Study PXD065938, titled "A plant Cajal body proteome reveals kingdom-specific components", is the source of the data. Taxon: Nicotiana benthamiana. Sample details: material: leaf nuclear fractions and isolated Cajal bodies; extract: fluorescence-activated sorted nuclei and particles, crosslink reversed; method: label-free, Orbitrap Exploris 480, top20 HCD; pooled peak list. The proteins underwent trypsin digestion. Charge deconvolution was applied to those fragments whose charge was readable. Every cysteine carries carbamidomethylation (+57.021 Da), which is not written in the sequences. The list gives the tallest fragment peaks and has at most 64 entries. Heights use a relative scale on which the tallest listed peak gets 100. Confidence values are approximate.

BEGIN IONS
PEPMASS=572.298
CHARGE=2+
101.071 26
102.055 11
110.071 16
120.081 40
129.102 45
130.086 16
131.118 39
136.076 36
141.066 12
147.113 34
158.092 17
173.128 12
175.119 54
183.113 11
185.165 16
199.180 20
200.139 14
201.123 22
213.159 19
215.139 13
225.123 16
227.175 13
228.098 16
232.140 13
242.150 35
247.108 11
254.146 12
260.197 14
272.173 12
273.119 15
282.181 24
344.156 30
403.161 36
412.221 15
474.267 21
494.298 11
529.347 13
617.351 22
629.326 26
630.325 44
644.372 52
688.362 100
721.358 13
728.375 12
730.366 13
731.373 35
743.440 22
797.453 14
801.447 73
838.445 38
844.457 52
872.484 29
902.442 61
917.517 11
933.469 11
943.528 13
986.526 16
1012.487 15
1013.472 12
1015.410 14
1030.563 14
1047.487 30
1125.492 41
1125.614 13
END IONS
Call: LQNFM[Oxidation]AYLK, firm, 99%
Formula: C53H82N12O14S | Bonds covered: 4 of 8 | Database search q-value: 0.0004 | Measured neutral mass: 1142.581 Da | Stretches of unproven order: L1-Q2, N3-M5, A6-Y7
Marked peaks: 147.113: y1; 260.197: y2; 494.298: y4; 902.442: y7; 242.150: b2; 129.102: y1-H2O; 130.086: y1-NH3; 838.445: y7-CH4SO; 1013.472: y8-NH3; 225.123: b2-NH3; 101.071: imm Q; 120.081: imm F; 136.076: imm Y